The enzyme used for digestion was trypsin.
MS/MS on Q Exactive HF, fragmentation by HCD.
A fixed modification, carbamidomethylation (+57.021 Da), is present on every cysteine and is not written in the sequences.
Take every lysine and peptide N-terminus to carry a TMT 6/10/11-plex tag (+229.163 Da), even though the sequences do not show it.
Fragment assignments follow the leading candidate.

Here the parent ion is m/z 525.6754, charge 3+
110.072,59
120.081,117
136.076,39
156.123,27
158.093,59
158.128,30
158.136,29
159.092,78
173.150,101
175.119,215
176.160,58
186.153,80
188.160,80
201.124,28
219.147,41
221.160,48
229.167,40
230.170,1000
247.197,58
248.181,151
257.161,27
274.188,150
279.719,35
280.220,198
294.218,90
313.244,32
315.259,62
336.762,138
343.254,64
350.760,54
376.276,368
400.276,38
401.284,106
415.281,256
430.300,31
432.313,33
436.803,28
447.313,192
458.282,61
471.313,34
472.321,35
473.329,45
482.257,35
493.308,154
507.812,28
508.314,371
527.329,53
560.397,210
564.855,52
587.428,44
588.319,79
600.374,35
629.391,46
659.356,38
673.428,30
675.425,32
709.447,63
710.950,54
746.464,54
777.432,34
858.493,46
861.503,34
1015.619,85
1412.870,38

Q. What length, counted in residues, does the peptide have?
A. A total of 8 residues.

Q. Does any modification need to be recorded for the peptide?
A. No, there is none to report.

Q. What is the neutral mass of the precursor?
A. Evaluating 3 × (m/z − 1.00728) gives 1574.004 Da.

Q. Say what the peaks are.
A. 230.170 is tag ion, 508.314 is b5(2+), 376.276 is y1, 415.281 is b3(2+), 560.397 is y3, 447.313 is y2, 294.218 is b1(2+), 1015.619 is b5, 350.760 is b2(2+), 746.464 is y5, 564.855 is b6(2+), 587.428 is b1, 600.374 is b7(2+), 675.425 is y4

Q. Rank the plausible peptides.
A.
  KLEADLAK, 99%

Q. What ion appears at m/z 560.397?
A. What appears at m/z 560.397 is y3, namely the last 3 residues (LAK), charge 1+.

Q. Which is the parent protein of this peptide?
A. Uncharacterized protein (EMIHUDRAFT_463569, R1ENX5), residues 325 to 332; it is shared, with other genes numbering 1.